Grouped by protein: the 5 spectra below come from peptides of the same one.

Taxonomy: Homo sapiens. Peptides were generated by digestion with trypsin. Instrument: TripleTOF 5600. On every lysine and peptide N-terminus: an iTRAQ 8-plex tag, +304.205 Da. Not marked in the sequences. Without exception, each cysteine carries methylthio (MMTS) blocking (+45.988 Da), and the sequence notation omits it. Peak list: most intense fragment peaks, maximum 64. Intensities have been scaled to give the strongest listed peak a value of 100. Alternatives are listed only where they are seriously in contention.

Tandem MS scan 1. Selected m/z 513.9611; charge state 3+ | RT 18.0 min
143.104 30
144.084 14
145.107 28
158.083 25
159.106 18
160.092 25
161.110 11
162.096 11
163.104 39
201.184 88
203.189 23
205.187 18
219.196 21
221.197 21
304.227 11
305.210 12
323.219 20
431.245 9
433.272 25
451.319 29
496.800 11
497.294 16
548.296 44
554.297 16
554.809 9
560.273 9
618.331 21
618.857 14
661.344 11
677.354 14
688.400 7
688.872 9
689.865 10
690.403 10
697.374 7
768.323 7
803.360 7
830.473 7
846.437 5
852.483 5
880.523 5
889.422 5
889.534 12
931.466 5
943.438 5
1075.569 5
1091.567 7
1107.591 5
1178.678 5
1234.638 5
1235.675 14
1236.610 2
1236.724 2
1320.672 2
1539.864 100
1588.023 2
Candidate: QDEQQRK (confidence 0.85)
Fragment assignments:
143.104 30 ?
144.084 14 ?
145.107 28 ?
158.083 25 ?
159.106 18 ?
160.092 25 ?
161.110 11 ?
162.096 11 ?
163.104 39 ?
201.184 88 ?
203.189 23 ?
205.187 18 ?
219.196 21 ?
221.197 21 ?
304.227 11 ?
305.210 12 ?
323.219 20 ?
431.245 9 ?
433.272 25 b1
451.319 29 y1
496.800 11 y5^2+
497.294 16 ?
548.296 44 b2
554.297 16 y6^2+
554.809 9 ?
560.273 9 ?
618.331 21 ?
618.857 14 ?
661.344 11 ?
677.354 14 b3
688.400 7 ?
688.872 9 ?
689.865 10 ?
690.403 10 ?
697.374 7 ?
768.323 7 ?
803.360 7 ?
830.473 7 ?
846.437 5 ?
852.483 5 ?
880.523 5 ?
889.422 5 ?
889.534 12 ?
931.466 5 ?
943.438 5 ?
1075.569 5 ?
1091.567 7 ?
1107.591 5 y6
1178.678 5 ?
1234.638 5 ?
1235.675 14 ?
1236.610 2 ?
1236.724 2 ?
1320.672 2 ?
1539.864 100 prec
1588.023 2 ?

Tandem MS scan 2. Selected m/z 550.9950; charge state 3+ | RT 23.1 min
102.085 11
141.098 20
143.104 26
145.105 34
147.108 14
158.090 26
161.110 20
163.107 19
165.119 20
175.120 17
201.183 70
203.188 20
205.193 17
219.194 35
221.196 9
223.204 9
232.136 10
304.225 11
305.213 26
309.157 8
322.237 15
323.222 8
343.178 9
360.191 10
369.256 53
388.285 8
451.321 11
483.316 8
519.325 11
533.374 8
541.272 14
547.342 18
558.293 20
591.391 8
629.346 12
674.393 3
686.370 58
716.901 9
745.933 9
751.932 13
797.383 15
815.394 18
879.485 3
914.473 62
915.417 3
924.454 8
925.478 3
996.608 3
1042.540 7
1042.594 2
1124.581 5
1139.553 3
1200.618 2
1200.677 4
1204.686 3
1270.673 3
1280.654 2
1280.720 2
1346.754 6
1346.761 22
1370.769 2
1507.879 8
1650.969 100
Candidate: KVEGAPTQGR (confidence 0.99)
Fragment assignments:
102.085 11 ?
141.098 20 ?
143.104 26 ?
145.105 34 ?
147.108 14 ?
158.090 26 y1-NH3
161.110 20 ?
163.107 19 ?
165.119 20 ?
175.120 17 y1
201.183 70 ?
203.188 20 ?
205.193 17 ?
219.194 35 ?
221.196 9 ?
223.204 9 ?
232.136 10 y2
304.225 11 ?
305.213 26 cleaved tag
309.157 8 ?
322.237 15 ?
323.222 8 ?
343.178 9 y3-NH3
360.191 10 ?
369.256 53 b1^2+
388.285 8 ?
451.321 11 ?
483.316 8 b3^2+
519.325 11 ?
533.374 8 ?
541.272 14 y5-NH3
547.342 18 b5^2+
558.293 20 y5
591.391 8 ?
629.346 12 y6
674.393 3 ?
686.370 58 y7
716.901 9 ?
745.933 9 ?
751.932 13 ?
797.383 15 y8-H2O
815.394 18 y8
879.485 3 ?
914.473 62 y9
915.417 3 ?
924.454 8 ?
925.478 3 ?
996.608 3 ?
1042.540 7 ?
1042.594 2 ?
1124.581 5 ?
1139.553 3 ?
1200.618 2 ?
1200.677 4 ?
1204.686 3 ?
1270.673 3 ?
1280.654 2 ?
1280.720 2 ?
1346.754 6 ?
1346.761 22 ?
1370.769 2 ?
1507.879 8 ?
1650.969 100 prec

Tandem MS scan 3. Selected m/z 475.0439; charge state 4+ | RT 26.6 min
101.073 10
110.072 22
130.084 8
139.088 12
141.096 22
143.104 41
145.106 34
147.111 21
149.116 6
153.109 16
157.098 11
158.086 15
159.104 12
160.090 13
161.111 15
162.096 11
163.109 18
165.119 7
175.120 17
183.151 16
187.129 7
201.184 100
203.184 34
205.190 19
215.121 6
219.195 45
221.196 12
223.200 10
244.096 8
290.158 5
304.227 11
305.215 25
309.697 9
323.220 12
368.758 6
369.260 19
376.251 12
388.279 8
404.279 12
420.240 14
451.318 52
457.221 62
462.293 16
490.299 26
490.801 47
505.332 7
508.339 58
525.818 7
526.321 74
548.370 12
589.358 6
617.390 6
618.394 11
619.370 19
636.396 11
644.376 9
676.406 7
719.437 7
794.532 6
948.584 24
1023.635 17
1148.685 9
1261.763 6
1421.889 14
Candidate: KGEGAPIQGK (confidence 0.99)
Fragment assignments:
101.073 10 ?
110.072 22 ?
130.084 8 ?
139.088 12 ?
141.096 22 ?
143.104 41 ?
145.106 34 ?
147.111 21 ?
149.116 6 ?
153.109 16 ?
157.098 11 ?
158.086 15 ?
159.104 12 ?
160.090 13 ?
161.111 15 ?
162.096 11 ?
163.109 18 ?
165.119 7 ?
175.120 17 ?
183.151 16 ?
187.129 7 ?
201.184 100 ?
203.184 34 ?
205.190 19 ?
215.121 6 ?
219.195 45 ?
221.196 12 ?
223.200 10 ?
244.096 8 ?
290.158 5 ?
304.227 11 ?
305.215 25 ?
309.697 9 ?
323.220 12 ?
368.758 6 ?
369.260 19 b1^2+
376.251 12 ?
388.279 8 ?
404.279 12 ?
420.240 14 ?
451.318 52 y1
457.221 62 ?
462.293 16 b3^2+
490.299 26 ?
490.801 47 b4^2+
505.332 7 ?
508.339 58 y2
525.818 7 ?
526.321 74 b5^2+
548.370 12 ?
589.358 6 ?
617.390 6 ?
618.394 11 ?
619.370 19 y3-NH3
636.396 11 y3
644.376 9 ?
676.406 7 ?
719.437 7 ?
794.532 6 b2
948.584 24 ?
1023.635 17 ?
1148.685 9 b6
1261.763 6 b7
1421.889 14 ?

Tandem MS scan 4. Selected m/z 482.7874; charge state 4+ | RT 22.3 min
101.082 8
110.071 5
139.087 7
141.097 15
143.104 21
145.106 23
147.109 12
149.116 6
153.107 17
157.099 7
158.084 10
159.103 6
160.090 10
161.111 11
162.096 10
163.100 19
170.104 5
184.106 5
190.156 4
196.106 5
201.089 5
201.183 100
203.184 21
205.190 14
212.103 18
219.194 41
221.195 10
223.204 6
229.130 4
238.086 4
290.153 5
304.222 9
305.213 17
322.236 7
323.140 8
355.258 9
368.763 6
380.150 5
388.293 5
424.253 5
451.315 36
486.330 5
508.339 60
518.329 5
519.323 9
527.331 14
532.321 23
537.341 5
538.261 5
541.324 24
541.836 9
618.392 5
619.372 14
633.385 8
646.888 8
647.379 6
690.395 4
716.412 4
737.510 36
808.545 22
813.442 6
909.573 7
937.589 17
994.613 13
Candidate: KAEGSPNQGK (confidence 0.99)
Fragment assignments:
101.082 8 ?
110.071 5 ?
139.087 7 ?
141.097 15 ?
143.104 21 ?
145.106 23 ?
147.109 12 ?
149.116 6 ?
153.107 17 ?
157.099 7 ?
158.084 10 ?
159.103 6 ?
160.090 10 ?
161.111 11 ?
162.096 10 ?
163.100 19 ?
170.104 5 ?
184.106 5 ?
190.156 4 ?
196.106 5 ?
201.089 5 ?
201.183 100 ?
203.184 21 ?
205.190 14 ?
212.103 18 ?
219.194 41 ?
221.195 10 ?
223.204 6 ?
229.130 4 ?
238.086 4 ?
290.153 5 ?
304.222 9 ?
305.213 17 cleaved tag
322.236 7 ?
323.140 8 ?
355.258 9 ?
368.763 6 ?
380.150 5 ?
388.293 5 ?
424.253 5 y5^2+
451.315 36 y1
486.330 5 ?
508.339 60 y2
518.329 5 ?
519.323 9 ?
527.331 14 ?
532.321 23 b5-H2O^2+
537.341 5 ?
538.261 5 ?
541.324 24 b5^2+
541.836 9 ?
618.392 5 ?
619.372 14 y3-NH3
633.385 8 ?
646.888 8 ?
647.379 6 ?
690.395 4 ?
716.412 4 ?
737.510 36 b1
808.545 22 b2
813.442 6 ?
909.573 7 ?
937.589 17 b3
994.613 13 b4

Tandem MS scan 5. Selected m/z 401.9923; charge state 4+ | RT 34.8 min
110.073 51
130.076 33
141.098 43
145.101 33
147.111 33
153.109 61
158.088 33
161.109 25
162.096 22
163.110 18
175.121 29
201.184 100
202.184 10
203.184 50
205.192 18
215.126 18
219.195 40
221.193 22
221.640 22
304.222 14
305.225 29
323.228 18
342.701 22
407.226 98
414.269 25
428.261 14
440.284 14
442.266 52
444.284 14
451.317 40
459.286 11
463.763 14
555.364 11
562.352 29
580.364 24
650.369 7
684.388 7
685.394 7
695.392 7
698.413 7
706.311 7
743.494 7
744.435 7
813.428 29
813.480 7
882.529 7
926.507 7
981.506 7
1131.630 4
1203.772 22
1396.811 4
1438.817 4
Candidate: HLEEIVEK (confidence 0.99)
Fragment assignments:
110.073 51 imm(H)
130.076 33 ?
141.098 43 ?
145.101 33 ?
147.111 33 ?
153.109 61 ?
158.088 33 ?
161.109 25 ?
162.096 22 ?
163.110 18 ?
175.121 29 ?
201.184 100 ?
202.184 10 ?
203.184 50 ?
205.192 18 ?
215.126 18 ?
219.195 40 ?
221.193 22 ?
221.640 22 b1^2+
304.222 14 ?
305.225 29 ?
323.228 18 ?
342.701 22 b3^2+
407.226 98 b4^2+
414.269 25 a1
428.261 14 ?
440.284 14 ?
442.266 52 b1
444.284 14 ?
451.317 40 y1
459.286 11 ?
463.763 14 b5^2+
555.364 11 b2
562.352 29 y2-H2O
580.364 24 y2
650.369 7 ?
684.388 7 b3
685.394 7 ?
695.392 7 ?
698.413 7 ?
706.311 7 ?
743.494 7 ?
744.435 7 ?
813.428 29 b4
813.480 7 ?
882.529 7 ?
926.507 7 b5
981.506 7 ?
1131.630 4 ?
1203.772 22 ?
1396.811 4 ?
1438.817 4 ?

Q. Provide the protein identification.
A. Ribosome-binding protein 1 (RRBP1, Q9P2E9).

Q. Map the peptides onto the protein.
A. KVEGAPTQGR (281-290), KGEGAPIQGK (539-548), KAEGSPNQGK (579-588), QDEQQRK (847-853), HLEEIVEK (1176-1183).

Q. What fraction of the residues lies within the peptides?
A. A total of 45 of 1410 residues (3%).